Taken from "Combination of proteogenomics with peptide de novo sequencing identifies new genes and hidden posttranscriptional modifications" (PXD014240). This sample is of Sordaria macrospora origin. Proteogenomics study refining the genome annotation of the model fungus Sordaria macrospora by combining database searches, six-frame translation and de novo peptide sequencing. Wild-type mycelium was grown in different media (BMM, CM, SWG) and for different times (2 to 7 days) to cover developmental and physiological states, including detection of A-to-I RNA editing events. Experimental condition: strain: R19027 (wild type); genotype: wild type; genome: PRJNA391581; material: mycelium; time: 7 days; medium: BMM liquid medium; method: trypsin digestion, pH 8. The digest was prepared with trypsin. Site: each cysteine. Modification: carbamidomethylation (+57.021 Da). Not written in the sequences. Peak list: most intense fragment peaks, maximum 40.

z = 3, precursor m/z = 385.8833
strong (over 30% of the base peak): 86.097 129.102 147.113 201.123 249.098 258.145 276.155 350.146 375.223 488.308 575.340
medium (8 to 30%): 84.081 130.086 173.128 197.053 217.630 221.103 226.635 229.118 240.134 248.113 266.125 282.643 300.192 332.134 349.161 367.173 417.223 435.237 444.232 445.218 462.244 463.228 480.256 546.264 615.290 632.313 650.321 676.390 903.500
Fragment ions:
84.081: K-17 immonium
86.097: L/I immonium
129.102: y1-18
130.086: y1-17
147.113: y1
173.128: SI-28 internal
201.123: SI internal
229.118: VE internal
248.113: b2-18
249.098: b2-17
258.145: y2-18
266.125: b2
276.155: y2
282.643: b5-17^2
300.192: SIV internal
349.161: b3-18
350.146: b3-17
367.173: b3
375.223: y3
462.244: b4-18
463.228: b4-17
480.256: b4
488.308: y4
575.340: y5
650.321: b6-18
676.390: y6
Peptide: QHTITSIVEK
Probability correct: 99%
Elemental formula: C50H86N14O17
Precursor error: -1.3 ppm
Backbone bonds with an ion: 8 of 9
From protein: TOG domain-containing protein (SMACR_06093, A0A8S8ZKU9)
Taxon: Sordaria macrospora
Neutral mass: 1154.628 Da